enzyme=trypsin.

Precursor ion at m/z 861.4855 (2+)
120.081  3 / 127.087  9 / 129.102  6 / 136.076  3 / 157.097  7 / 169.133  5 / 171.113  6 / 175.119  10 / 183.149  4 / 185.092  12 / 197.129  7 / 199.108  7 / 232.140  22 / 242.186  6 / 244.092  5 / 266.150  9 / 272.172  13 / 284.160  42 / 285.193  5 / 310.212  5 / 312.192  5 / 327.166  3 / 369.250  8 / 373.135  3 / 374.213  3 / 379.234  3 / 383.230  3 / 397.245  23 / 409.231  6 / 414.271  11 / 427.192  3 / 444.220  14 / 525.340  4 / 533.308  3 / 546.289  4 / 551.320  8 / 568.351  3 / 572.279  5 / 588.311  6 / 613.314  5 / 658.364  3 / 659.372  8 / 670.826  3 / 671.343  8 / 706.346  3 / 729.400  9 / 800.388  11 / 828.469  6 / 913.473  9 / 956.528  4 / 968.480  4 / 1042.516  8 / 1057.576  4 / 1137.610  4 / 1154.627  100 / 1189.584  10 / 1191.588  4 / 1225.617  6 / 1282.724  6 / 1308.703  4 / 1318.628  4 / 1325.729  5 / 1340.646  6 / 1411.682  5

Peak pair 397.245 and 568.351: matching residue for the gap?
Here the gap is 171.106, a match for lysine (K) with carbamylation with its residue mass of 171.101.

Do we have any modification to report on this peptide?
Yes, as follows: carbamylation on K5.

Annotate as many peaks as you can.
175.119: y(1)+
374.213: y(3)+
658.364: y(6)+
729.400: y(7)+
828.469: y(8)+
956.528: y(9)+
1057.576: y(10)+
1154.627: y(11)+
1325.729: y(12)+
185.092: b(2)+
284.160: b(3)+
397.245: b(4)+
568.351: b(5)+
1137.610: y(11)-NH3+
1308.703: y(12)-NH3+
266.150: b(3)-H2O+
379.234: b(4)-H2O+
551.320: b(5)-NH3+
157.097: a(2)+
369.250: a(4)+
169.133: int PV-CO
171.113: int VA
197.129: int PV
199.108: int PT
285.193: int LK[Carbamyl]
310.212: int PVL
327.166: int PTQ

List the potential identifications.
1. SPVLK[Carbamyl]PTQVAANVAQR [strong]

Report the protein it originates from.
Vesicle-fusing ATPase (PTSG_11682, F2TYA0, Salpingoeca rosetta), residues 64 to 79.

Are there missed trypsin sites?
None were missed.

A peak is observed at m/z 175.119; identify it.
The ion at m/z 175.119 is y(1)+, corresponding to the last residue (R), charge 1+.